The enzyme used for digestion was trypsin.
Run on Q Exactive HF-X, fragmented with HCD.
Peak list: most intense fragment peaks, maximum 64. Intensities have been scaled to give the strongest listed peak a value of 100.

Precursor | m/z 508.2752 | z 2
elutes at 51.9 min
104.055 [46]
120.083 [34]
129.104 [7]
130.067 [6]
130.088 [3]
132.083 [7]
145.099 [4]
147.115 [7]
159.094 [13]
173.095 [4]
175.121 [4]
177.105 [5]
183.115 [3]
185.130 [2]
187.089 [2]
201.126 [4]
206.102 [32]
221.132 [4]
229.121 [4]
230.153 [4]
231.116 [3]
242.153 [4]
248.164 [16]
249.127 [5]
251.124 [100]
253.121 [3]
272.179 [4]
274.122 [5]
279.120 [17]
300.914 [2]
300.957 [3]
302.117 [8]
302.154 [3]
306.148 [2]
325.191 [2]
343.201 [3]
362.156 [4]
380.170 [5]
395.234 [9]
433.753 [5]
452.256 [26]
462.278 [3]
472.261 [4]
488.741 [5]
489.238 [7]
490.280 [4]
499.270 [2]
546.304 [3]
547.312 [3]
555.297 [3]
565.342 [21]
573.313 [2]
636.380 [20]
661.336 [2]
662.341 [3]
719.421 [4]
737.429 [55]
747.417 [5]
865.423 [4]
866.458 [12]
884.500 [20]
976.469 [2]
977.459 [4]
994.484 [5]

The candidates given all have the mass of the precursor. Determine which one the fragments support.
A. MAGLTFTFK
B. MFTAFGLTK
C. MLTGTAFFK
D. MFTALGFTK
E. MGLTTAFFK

D, which is MFTALGFTK. Matched b and y ions stand at 3 for A, 8 for B, 2 for C, 10 for D and 3 for E.

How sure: 99%
Assignments:
147.115 → y1
248.164 → y2
395.234 → y3
452.256 → y4
565.342 → y5
636.380 → y6
737.429 → y7
884.500 → y8
279.120 → b2
380.170 → b3
129.104 → y1-H2O
130.088 → y1-NH3
230.153 → y2-H2O
719.421 → y7-H2O
362.156 → b3-H2O
251.124 → a2
499.270 → precursor-H2O(2+)
145.099 → internal TA-CO
173.095 → internal TA
185.130 → internal AL
221.132 → internal FT-CO
231.116 → internal FT-H2O
242.153 → internal ALG
249.127 → internal FT
306.148 → internal GFT
343.201 → internal TALG
104.055 → imm. M
120.083 → imm. F